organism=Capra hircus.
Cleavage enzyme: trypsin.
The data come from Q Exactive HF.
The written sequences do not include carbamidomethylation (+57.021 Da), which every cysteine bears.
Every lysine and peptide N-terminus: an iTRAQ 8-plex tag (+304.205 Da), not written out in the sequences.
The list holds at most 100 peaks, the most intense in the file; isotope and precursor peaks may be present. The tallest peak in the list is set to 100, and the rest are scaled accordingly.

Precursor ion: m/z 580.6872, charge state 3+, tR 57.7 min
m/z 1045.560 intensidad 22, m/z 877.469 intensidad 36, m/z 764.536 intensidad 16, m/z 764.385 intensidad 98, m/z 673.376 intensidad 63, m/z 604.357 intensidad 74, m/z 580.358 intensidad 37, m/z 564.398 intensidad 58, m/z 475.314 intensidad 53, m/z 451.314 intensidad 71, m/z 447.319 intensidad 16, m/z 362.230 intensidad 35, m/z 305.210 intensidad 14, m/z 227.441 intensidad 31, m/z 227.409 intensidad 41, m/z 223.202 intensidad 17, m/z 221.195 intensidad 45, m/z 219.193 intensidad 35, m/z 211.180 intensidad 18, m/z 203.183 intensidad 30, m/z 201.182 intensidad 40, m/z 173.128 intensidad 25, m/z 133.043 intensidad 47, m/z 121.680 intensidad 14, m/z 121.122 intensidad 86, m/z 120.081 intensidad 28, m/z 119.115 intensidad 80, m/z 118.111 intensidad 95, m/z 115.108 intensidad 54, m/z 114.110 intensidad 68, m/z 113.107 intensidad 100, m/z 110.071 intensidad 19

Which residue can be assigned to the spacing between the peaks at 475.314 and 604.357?
A gap of 129.043 fits glutamate (E), residue mass 129.043.

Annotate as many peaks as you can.
113.11 = reporter, 764.39 = b4, 118.11 = reporter, 121.12 = reporter, 119.12 = reporter, 604.36 = b3, 451.31 = y1, 114.11 = reporter, 564.40 = y2, 115.11 = reporter, 475.31 = b2, 133.04 = imm C(cam), 877.47 = b5, 362.23 = b1, 1045.56 = b7-H2O, 447.32 = a2, 305.21 = tag ion

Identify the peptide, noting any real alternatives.
1) GLECLVSILK (99%)